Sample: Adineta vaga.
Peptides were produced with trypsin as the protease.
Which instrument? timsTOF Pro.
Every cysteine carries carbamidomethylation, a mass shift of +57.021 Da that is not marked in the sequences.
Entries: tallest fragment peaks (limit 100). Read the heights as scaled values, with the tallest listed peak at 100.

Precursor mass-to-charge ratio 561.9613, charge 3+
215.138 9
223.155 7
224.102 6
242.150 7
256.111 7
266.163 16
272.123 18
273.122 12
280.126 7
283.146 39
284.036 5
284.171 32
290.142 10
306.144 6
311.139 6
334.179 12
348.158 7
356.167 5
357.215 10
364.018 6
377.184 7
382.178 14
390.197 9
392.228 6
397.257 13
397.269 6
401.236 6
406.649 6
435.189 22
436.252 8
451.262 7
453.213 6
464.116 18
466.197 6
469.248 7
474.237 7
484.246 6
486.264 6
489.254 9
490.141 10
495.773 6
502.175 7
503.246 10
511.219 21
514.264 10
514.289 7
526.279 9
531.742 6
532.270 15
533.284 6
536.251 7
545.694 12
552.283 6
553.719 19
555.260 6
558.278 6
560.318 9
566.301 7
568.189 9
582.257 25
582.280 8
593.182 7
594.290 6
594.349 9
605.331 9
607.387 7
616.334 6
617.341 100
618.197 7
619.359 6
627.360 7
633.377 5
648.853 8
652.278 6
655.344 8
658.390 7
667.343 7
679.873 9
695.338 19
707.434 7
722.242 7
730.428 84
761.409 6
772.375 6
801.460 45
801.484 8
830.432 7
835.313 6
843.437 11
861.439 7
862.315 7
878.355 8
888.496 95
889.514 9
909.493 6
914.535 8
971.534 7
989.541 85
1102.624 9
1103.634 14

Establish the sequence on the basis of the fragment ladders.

The precursor ion (m/z 561.9613, charge 3+) has a neutral mass of 1682.862 Da.

From the C-terminus, the y series, with water plus one proton (19.018) as its origin:
y2 284.171: +265.153 = perhaps H + K (order unknown)
y3 397.257: +113.086 = L/I
y4 560.318: +163.061 = Y
y5 617.341: +57.023 = G
y6 730.428: +113.087 = L/I
y7 801.460: +71.032 = A
y8 888.496: +87.036 = S
y9 989.541: +101.045 = T
y10 1102.624: +113.083 = L/I
Final y -> MH+: 581.25 = a gap of unknown composition

b ions in order from the N-terminus, measured from a proton (1.007):
b2 311.139: +310.132 = perhaps F + Y (order unknown)
b3 382.178: +71.039 = A
b4 453.213: +71.035 = A
b5 582.257: +129.044 = E
b6 695.338: +113.081 = L/I

Partial sequence: <gap 310.132>AAELTSALGYL<gap 265.153>. L stands for leucine or isoleucine, which have the same mass.

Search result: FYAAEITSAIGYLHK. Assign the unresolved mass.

310.132: FY, 310.132 by calculation
265.153: HK, 265.154 by calculation
Calculated mass 1682.867 Da; observed 1682.862 Da.

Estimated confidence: high
Interpreted peaks: [(617.341, "y5"), (888.496, "y8"), (989.541, "y9"), (730.428, "y6"), (801.460, "y7"), (283.146, "a2"), (284.171, "y2"), (582.257, "b5"), (435.189, "internal YAAE"), (695.338, "b6"), (272.123, "internal AAE"), (266.163, "y2-H2O"), (382.178, "b3"), (397.257, "y3"), (334.179, "internal IGY"), (1102.624, "y10"), (215.138, "internal IT"), (560.318, "y4"), (971.534, "y9-H2O"), (667.343, "a6"), (242.150, "internal AIG"), (616.334, "y11^2"), (306.144, "internal YAA"), (311.139, "b2"), (453.213, "b4"), (401.236, "y7^2"), (486.264, "y9-H2O^2")]